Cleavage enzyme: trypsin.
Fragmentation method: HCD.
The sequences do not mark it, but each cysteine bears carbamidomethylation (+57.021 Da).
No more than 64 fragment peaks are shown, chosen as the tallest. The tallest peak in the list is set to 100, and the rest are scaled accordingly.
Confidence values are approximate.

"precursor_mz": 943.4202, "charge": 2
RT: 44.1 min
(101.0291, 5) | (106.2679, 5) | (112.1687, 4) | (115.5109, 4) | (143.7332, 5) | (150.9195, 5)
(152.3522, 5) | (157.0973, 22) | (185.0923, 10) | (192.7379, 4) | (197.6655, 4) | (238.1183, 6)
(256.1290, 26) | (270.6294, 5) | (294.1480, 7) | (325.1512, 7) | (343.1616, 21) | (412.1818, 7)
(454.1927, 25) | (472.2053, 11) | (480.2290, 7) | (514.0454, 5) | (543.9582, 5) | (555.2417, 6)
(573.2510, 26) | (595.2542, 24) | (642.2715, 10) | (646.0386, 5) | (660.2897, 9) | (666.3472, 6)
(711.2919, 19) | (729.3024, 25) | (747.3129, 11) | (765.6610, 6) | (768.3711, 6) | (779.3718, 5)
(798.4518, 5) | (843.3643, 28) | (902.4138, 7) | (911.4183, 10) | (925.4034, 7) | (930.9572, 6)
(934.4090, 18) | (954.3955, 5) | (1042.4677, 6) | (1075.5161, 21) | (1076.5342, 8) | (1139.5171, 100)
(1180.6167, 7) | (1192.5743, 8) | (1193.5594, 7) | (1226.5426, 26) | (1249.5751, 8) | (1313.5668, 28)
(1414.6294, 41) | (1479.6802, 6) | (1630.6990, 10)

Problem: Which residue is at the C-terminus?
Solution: Lysine (K).

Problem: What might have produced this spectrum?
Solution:
#1 SPASETSSPAQTFDWM[Oxidation]K (confident, 99%)

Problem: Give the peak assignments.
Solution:
157.0973 → a2
185.0923 → b2
238.1183 → b3-H2O
256.1290 → b3
294.1480 → y2
325.1512 → b4-H2O
343.1616 → b4
454.1927 → b5-H2O
472.2053 → b5
480.2290 → y3
555.2417 → b6-H2O
573.2510 → b6
595.2542 → y4
642.2715 → b7-H2O
660.2897 → b7
729.3024 → b8-H2O
747.3129 → b8
779.3718 → y6-CH4SO
843.3643 → y6
911.4183 → p-CH4SO++
934.4090 → p-H2O++
954.3955 → y7-NH3
1042.4677 → y8
1075.5161 → y9-CH4SO
1139.5171 → y9
1226.5426 → y10
1313.5668 → y11
1414.6294 → y12
1479.6802 → y13-CH4SO
1630.6990 → y14